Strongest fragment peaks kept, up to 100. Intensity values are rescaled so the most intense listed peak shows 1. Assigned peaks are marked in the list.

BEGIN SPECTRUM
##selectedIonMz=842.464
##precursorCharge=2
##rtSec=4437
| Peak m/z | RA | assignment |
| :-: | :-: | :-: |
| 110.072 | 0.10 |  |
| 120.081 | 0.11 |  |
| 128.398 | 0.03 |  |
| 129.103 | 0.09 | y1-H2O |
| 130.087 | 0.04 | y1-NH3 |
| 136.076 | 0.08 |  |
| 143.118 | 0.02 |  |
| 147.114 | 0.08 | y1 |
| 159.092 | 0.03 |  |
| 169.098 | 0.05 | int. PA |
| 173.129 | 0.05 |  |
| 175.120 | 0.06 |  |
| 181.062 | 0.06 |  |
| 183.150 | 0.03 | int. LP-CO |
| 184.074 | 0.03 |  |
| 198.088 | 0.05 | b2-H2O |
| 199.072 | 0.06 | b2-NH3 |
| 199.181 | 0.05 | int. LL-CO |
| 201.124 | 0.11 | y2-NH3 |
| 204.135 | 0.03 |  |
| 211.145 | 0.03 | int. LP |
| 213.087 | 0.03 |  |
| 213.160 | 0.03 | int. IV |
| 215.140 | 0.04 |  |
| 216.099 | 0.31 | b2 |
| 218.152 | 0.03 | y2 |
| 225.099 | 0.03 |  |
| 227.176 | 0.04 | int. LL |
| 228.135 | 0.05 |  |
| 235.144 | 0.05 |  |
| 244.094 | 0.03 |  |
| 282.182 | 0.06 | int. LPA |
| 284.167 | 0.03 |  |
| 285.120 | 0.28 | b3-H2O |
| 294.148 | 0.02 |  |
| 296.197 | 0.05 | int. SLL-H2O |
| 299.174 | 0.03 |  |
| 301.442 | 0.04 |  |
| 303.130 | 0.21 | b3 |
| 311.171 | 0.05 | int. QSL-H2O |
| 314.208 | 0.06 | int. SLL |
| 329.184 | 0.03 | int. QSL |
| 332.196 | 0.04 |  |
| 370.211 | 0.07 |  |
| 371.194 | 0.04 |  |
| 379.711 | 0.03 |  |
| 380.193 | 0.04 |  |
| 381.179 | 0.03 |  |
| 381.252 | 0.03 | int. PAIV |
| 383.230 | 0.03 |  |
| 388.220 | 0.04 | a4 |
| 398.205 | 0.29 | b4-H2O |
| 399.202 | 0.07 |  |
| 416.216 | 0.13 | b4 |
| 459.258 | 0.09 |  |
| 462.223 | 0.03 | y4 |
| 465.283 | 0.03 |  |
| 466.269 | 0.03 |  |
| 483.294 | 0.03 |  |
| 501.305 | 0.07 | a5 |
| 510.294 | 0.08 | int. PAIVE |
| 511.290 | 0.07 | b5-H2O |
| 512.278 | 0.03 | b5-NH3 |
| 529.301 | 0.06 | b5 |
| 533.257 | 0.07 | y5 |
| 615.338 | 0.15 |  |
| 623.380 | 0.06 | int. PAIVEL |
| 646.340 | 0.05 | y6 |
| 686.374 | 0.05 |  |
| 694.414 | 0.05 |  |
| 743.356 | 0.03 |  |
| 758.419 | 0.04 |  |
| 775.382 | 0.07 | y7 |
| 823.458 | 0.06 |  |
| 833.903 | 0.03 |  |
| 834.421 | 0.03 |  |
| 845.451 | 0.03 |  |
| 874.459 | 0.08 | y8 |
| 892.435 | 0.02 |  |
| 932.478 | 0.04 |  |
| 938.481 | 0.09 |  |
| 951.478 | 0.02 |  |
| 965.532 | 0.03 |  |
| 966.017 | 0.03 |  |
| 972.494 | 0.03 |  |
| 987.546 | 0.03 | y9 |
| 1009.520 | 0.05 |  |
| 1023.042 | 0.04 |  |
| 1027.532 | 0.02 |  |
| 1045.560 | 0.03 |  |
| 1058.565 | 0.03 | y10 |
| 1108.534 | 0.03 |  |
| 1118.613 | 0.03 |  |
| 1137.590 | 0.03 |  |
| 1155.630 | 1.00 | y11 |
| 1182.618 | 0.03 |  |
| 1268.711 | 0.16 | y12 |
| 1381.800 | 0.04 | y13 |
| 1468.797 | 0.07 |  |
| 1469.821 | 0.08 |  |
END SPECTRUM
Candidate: SQSLLPAIVELAEDAK
Confidence: almost certain, 99%
Theoretical neutral mass: 1682.9091 Da
Explained intensity: 62%
Backbone bonds with an ion: 13 of 15
Specificity: one end was not made by the enzyme
Residues whose order the peaks leave open: S1-Q2, E13-D14

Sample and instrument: The specimen is from Danio rerio. The sample: material: gastrointestinal tract. The digesting enzyme was trypsin. For these measurements the instrument was Q Exactive HF and fragmentation was done by HCD.